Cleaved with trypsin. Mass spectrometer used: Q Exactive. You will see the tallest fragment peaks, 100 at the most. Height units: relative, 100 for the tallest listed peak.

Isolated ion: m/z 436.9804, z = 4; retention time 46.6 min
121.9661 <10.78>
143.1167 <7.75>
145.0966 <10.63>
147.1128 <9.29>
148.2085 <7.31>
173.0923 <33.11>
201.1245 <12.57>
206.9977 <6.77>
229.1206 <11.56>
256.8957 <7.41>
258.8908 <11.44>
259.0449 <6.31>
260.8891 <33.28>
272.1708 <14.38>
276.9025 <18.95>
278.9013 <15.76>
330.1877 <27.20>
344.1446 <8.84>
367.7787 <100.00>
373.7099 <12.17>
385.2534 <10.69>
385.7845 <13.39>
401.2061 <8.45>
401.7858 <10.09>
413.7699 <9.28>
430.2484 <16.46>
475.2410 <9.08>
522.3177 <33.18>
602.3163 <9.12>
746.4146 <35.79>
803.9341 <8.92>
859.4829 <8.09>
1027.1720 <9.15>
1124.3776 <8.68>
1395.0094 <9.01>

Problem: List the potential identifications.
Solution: TAVEAADDIISHHLPR - high, 99%

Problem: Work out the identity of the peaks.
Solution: 145.0966 = a2 | 173.0923 = b2 | 272.1708 = y2 | 330.1877 = y5^2 | 344.1446 = int. DDI | 373.7099 = y6^2 | 385.2534 = y3 | 401.2061 = b4 | 430.2484 = y7^2 | 475.2410 = int. ISHH | 522.3177 = y4 | 746.4146 = y6 | 859.4829 = y7

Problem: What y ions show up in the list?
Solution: y2, y3, y4, y5, y6 and y7.

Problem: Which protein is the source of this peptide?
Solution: Probable imidazolonepropionase (Amdhd1, D4AAV1), residues 284 to 299; number of other genes with the same peptide: 1.